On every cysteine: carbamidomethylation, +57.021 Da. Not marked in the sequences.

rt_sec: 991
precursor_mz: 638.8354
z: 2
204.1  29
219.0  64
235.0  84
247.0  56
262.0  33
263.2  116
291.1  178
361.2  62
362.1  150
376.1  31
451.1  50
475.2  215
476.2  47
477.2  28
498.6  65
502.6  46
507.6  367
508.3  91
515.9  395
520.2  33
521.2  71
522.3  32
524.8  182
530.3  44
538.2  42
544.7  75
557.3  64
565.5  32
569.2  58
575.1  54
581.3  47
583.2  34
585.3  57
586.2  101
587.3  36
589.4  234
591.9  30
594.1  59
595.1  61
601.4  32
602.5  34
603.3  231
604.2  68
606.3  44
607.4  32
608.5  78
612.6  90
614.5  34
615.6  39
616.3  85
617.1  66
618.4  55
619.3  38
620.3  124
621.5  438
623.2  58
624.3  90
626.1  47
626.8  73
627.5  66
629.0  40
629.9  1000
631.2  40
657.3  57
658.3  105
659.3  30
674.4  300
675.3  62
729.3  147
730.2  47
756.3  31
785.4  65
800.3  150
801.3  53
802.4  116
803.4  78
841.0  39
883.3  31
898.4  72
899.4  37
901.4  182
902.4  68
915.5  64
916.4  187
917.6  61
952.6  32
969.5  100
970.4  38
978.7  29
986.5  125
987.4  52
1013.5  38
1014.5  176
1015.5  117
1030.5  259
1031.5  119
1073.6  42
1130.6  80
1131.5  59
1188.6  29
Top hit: VFNNQAQLASGK (confidence 0.99)
Molecular formula: C55H89N17O18; Calculated mass: 1275.6571 Da; Precursor error: -0.7 ppm; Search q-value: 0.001; Protein match: Flagellar hook-associated protein FlgL (flgL, A0A656AGA6); Protein's organism: Vibrio cholerae
Fragment annotation: [(204.1, "y2 +GK"), (291.1, "y3 +S"), (362.1, "y4 +A"), (674.4, "y7 +AQL"), (802.4, "y8 +Q"), (916.4, "y9 +N"), (1030.5, "y10 +N"), (515.9, "y10^2"), (589.4, "y11^2 +F"), (247.0, "b2 +VF"), (361.2, "b3 +N"), (915.5, "b8"), (986.5, "b9 +A"), (1073.6, "b10 +S"), (1130.6, "b11 +G"), (586.2, "b5-17"), (969.5, "b9-17"), (219.0, "a2"), (475.2, "b4 or y5"), (603.3, "b5 or y6"), (629.9, "p-18^2"), (587.3, "b5-17 iso1"), (675.3, "y7 iso1"), (970.4, "b9-17 iso1"), (987.4, "b9 iso1"), (1031.5, "y10 iso1"), (1131.5, "b11 iso1")]

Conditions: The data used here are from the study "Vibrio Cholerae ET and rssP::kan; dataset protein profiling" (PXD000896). The sample comes from Vibrio cholerae. Recorded for this sample: strain: N16961 (El Tor O1); material: culture supernatant; genotype: wild type; medium: LB broth; fraction: gel segment 10. Digestion protease: trypsin. What were the spectra measured on? LTQ Orbitrap Velos. Fragment m/z values are accurate only to about 0.5.